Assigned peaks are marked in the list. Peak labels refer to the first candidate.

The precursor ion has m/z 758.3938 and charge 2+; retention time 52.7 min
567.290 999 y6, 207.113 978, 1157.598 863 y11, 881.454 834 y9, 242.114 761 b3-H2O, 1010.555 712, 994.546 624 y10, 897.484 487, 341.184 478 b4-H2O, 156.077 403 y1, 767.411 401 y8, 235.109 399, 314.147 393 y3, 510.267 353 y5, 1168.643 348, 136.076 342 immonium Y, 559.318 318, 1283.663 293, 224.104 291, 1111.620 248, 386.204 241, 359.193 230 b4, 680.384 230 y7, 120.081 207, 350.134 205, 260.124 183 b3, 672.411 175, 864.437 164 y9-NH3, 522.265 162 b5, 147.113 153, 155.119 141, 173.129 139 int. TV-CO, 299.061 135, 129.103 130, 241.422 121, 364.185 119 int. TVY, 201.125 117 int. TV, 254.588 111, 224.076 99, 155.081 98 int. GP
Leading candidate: ASTVYLNSIGPVSAH
Confidence in the match: 99%
Could also be: none close
Formula: C67H106N18O22; Monoisotopic mass: 1514.7729 Da; Backbone bonds with an ion: 10 of 14; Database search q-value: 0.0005; From protein: DNA, SC102 (AO090102000092, Q2UB64); Residues: 186-200; Protein's organism: Aspergillus oryzae; Termini: one end was not made by the enzyme

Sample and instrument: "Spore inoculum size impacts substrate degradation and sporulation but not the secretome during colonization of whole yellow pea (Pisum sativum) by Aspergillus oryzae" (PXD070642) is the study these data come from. Organisms in this study: Lathyrus oleraceus and Aspergillus oryzae RIB40. Sample conditions: material: aqueous extract of colonized pea; time: 7 days; medium: whole yellow pea (solid-state fermentation). Proteins were subjected to digestion with trypsin. What were the spectra measured on? Orbitrap Exploris 480.